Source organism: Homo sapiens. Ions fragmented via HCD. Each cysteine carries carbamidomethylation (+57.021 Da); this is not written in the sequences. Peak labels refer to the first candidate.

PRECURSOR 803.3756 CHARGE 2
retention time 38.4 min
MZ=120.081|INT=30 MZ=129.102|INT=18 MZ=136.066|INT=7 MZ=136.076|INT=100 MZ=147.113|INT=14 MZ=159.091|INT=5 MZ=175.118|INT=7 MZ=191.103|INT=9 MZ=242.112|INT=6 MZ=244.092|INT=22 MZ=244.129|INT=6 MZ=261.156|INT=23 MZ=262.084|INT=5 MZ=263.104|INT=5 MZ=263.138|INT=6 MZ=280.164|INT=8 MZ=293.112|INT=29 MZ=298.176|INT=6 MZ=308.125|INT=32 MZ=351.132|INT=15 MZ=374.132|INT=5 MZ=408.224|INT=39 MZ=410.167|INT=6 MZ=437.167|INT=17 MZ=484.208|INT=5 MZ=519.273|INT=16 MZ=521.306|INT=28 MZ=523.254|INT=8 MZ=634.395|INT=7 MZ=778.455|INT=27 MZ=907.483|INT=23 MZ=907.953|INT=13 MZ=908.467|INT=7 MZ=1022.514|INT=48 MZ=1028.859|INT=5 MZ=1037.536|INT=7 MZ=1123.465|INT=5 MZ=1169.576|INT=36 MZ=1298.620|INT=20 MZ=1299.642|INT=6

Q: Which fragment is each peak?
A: 147.11 [y1 +K] | 261.16 [y2 +N] | 408.22 [y3 +F] | 521.31 [y4 +I] | 634.40 [y5 +I] | 778.46 [y7 +GS] | 907.48 [y8 +E] | 1022.51 [y9 +D] | 1169.58 [y10 +F] | 1298.62 [y11 +E] | 308.13 [b3 +SGY] | 437.17 [b4 +E] | 129.10 [y1-H2O] | 244.13 [y2-NH3] | 263.10 [int(FD)] | 293.11 [int(YE)] | 120.08 [imm F] | 136.08 [imm Y]

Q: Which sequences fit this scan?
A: SGYEFDEGSIIFNK
Certainty: confident
Alternatives: -

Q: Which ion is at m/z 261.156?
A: m/z 261.156: y2, the last 2 residues (NK), charge 1+.

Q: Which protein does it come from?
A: ATP synthase F(1) complex subunit gamma, mitochondrial (ATP5F1C, P36542), residues 176 to 189.